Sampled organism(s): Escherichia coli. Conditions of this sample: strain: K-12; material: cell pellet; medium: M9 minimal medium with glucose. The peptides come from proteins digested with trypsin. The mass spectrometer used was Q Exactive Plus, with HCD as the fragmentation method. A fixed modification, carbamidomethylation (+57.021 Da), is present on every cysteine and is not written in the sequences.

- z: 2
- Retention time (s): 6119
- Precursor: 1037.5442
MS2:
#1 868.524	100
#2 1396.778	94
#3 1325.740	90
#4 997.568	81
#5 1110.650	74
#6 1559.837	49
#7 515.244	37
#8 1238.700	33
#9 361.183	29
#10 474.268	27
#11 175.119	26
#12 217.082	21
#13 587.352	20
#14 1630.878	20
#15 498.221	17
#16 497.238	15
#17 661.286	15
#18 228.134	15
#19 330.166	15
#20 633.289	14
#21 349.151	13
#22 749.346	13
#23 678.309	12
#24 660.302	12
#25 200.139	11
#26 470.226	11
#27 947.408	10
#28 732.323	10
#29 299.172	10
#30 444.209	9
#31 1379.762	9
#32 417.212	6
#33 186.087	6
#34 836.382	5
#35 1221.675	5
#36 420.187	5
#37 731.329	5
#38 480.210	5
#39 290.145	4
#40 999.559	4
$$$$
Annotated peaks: 175.119 (y1) | 186.087 (internal NA) | 200.139 (internal LN-CO) | 217.082 (b2) | 228.134 (internal LN) | 290.145 (y2) | 299.172 (internal LNA) | 330.166 (b3) | 349.151 (internal NAY) | 361.183 (y3) | 420.187 (internal NAYA) | 444.209 (b4) | 474.268 (y4) | 497.238 (b5-H2O) | 498.221 (b5-NH3) | 515.244 (b5) | 587.352 (y5) | 660.302 (b6-H2O) | 661.286 (b6-NH3) | 678.309 (b6) | 731.329 (b7-H2O) | 732.323 (b7-NH3) | 749.346 (b7) | 836.382 (b8) | 868.524 (y8) | 947.408 (b9-NH3) | 997.568 (y9) | 1110.650 (y10) | 1221.675 (y11-NH3) | 1238.700 (y11) | 1325.740 (y12) | 1379.762 (y13-NH3) | 1396.778 (y13) | 1559.837 (y14) | 1630.878 (y15)
Peptide call: SELNAYASQIEPALLIADR [99%]
PTMs: none
Molecular formula: C91H148N24O31
Mass error: -0.2 ppm
Cleavages seen: 15 of 18
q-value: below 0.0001
Species: Escherichia coli
Observed mass: 2073.074 Da
Residues the ladder does not order: S1-E2, P12-L14